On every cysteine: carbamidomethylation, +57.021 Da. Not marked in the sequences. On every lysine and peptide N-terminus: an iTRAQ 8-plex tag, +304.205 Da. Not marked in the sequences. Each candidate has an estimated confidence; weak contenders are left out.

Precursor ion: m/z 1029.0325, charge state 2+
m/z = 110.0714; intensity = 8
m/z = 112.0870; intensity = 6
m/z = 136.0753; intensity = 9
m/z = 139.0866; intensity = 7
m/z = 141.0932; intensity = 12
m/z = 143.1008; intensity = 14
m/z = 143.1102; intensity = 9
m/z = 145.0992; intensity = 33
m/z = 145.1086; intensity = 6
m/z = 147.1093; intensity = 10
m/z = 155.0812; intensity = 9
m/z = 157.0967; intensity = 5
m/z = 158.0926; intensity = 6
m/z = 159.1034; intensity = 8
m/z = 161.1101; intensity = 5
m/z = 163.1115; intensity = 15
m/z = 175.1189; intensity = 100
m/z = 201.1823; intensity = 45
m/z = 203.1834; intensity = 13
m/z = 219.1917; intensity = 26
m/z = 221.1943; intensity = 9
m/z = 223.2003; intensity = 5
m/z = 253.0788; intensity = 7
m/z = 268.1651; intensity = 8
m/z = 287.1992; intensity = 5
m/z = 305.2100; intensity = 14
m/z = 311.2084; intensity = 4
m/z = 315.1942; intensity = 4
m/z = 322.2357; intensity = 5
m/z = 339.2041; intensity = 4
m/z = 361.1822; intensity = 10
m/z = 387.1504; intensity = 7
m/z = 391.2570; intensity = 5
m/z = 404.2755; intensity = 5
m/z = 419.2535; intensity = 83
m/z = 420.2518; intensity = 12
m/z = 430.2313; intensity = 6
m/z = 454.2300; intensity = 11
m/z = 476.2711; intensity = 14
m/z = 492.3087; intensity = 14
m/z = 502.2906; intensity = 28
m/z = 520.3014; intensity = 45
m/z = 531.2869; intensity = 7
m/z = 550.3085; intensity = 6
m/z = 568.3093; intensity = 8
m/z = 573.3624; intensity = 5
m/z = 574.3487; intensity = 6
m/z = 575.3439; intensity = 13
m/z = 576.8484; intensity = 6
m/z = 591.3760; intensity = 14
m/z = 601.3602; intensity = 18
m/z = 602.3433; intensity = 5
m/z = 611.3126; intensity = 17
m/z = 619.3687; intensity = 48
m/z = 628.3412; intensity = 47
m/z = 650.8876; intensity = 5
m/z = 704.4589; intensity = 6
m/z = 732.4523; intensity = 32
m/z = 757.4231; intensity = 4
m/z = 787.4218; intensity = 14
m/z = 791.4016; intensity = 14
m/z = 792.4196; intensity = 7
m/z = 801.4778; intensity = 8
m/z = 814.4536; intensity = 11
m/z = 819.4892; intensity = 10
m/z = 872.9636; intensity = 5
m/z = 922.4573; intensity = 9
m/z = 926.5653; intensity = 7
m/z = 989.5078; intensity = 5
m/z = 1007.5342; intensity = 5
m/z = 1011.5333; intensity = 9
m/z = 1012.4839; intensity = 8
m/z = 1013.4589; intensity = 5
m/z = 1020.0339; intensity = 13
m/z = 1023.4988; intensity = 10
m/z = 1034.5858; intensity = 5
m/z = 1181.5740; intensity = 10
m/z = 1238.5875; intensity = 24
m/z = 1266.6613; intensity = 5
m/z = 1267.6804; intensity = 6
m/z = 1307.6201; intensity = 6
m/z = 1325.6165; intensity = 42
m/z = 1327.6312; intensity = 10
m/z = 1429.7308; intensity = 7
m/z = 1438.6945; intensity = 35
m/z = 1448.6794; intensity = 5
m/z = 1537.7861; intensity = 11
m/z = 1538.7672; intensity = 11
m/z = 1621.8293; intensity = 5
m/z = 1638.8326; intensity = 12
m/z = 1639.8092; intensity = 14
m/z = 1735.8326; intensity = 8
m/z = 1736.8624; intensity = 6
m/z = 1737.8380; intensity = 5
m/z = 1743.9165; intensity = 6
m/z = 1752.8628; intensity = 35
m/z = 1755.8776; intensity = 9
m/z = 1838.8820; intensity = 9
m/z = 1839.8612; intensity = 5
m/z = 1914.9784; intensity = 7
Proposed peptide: NTVLSGGTTMYPGLADR (confidence 50%); alternatively NTVLSGGTTMYPGIADR (confidence 50%)
The sequence fits with Ile and with Leu.
Neutral mass: 2056.050 Da
Assigned peaks for the first candidate:
* 175.1189 = y_1+
* 419.2535 = b_1+
* 619.3687 = b_3+
* 628.3412 = y_6+
* 520.3014 = b_2+
* 1325.6165 = y_13+
* 1438.6945 = y_14+
* 732.4523 = b_4+
* 502.2906 = b_2-H2O+
* 1238.5875 = y_12+
* 601.3602 = b_3-H2O+
* 611.3126 = y_6-NH3+
* 305.2100 = cleaved tag
* 591.3760 = a_3+
* 791.4016 = y_7+
* 492.3087 = a_2+
* 1020.0339 = precursor-H2O++
* 1638.8326 = y_16+
* 454.2300 = internal PGLAD
* 1537.7861 = y_15+
* 819.4892 = b_5+
* 361.1822 = y_3+
* 1181.5740 = y_11+
* 1023.4988 = y_9+
* 155.0812 = internal PG
* 922.4573 = y_8+
* 136.0753 = imm Y
* 801.4778 = b_5-H2O+
* 268.1651 = internal PGL
* 1429.7308 = b_11+
* 531.2869 = y_5+
* 112.0870 = imm R-NH3
* 704.4589 = a_4+
* 1307.6201 = y_13-H2O+
* 158.0926 = y_1-NH3+
* 602.3433 = b_3-NH3+
* 1034.5858 = b_8+
* 1266.6613 = b_10+
* 391.2570 = a_1+
* 339.2041 = internal PGLA

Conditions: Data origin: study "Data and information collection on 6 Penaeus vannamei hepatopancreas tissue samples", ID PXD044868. The biological material was derived from Penaeus vannamei. Recorded for this sample: material: hepatopancreas; treatment: white spot syndrome virus infection; time: 12 h post infection. enzyme=trypsin. Analysis was carried out on Q Exactive HF.